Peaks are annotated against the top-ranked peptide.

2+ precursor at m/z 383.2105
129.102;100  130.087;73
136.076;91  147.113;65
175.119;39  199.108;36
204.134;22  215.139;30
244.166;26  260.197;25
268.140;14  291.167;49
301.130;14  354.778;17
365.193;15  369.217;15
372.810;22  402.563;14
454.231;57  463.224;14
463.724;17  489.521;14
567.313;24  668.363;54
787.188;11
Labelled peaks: 147.11 y1 | 204.13 y2 | 291.17 y3 | 454.23 y4 | 567.31 y5 | 668.36 y6 | 199.11 b2 | 129.10 y1-H2O | 130.09 y1-NH3 | 215.14 int. TI | 136.08 immonium Y
Putative peptide: PTIYSGK
Posterior probability: 99%
Modified residues: none; Calculated mass: 764.4069 Da; Share of listed intensity explained: 70%; Backbone bonds with an ion: 6 of 6; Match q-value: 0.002; From protein: Cold shock domain-containing protein E1 (CSDE1, O75534); Organism: Homo sapiens; Precursor neutral mass: 764.406 Da; Residues whose order the peaks leave open: none

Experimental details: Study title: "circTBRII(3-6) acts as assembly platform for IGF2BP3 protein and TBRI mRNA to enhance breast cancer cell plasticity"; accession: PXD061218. Source organism: Homo sapiens. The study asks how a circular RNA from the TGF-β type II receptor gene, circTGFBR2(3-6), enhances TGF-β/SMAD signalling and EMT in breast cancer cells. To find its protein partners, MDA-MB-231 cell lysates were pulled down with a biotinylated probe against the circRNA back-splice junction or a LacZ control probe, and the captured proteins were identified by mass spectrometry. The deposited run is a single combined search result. Conditions of this sample: strain: MDA-MB-231; material: cell lysate; extract: RNA pull-down with biotinylated antisense probe, on-bead tryptic digest. Digestion was done with trypsin. Which instrument and fragmentation? Orbitrap Exploris 480 and HCD.